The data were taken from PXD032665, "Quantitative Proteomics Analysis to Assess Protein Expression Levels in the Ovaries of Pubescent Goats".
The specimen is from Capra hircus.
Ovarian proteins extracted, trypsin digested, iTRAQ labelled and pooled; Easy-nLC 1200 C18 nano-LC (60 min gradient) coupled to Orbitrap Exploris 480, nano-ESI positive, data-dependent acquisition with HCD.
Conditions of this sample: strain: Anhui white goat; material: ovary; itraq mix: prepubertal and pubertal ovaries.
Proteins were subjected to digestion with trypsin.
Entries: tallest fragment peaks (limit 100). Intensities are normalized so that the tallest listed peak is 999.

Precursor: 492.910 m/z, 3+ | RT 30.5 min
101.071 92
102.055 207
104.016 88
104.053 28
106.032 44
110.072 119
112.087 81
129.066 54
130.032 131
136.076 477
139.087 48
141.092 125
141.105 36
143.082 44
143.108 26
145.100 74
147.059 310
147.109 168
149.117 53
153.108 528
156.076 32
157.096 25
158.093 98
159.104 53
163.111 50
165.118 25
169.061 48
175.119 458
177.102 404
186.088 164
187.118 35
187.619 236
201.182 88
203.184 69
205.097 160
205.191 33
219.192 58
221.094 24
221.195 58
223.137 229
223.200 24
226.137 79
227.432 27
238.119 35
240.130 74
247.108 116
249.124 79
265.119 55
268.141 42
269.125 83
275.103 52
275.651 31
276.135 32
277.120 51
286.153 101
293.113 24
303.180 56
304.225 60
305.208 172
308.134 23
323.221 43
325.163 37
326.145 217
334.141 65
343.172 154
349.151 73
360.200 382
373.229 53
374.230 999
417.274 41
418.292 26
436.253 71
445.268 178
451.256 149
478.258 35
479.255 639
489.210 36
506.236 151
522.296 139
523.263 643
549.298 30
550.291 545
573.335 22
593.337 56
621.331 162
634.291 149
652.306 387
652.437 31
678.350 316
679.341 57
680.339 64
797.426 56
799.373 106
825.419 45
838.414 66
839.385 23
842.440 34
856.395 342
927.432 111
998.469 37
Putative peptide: [+304.2054]-C[+71.0371]AAGFEYGQR
Reliability: very likely
PTMs: an iTRAQ 8-plex tag on the N-terminus and propionamide on C1; Elemental formula: C57[13C]7H97N18[15N]O19S; Theoretical neutral mass: 1475.7134 Da; Organism: Capra hircus; Order not fixed by the main ion series: none
Fragment ions:
101.07 imm. Q
102.06 imm. E
112.09 imm. R-NH3
129.07 int. AG
136.08 imm. Y
143.08 int. AA
158.09 y(1)-NH3
175.12 y(1)
177.10 int. GF-CO
186.09 int. GQ
205.10 int. GF
221.09 int. YG
249.12 int. FE-CO
265.12 int. EY-CO
275.10 int. EY-H2O
276.14 int. AGF
277.12 int. FE
286.15 y(2)-NH3
293.11 int. EY
303.18 y(2)
334.14 int. GFE
343.17 y(3)-NH3
349.15 int. YGQ
360.20 y(3)
479.26 b(1)
506.24 y(4)-NH3
522.30 a(2)
523.26 y(4)
550.29 b(2)
593.34 a(3)
621.33 b(3)
634.29 y(5)-H2O
652.31 y(5)
678.35 b(4)
797.43 a(5)
799.37 y(6)
825.42 b(5)
856.40 y(7)
927.43 y(8)
998.47 y(9)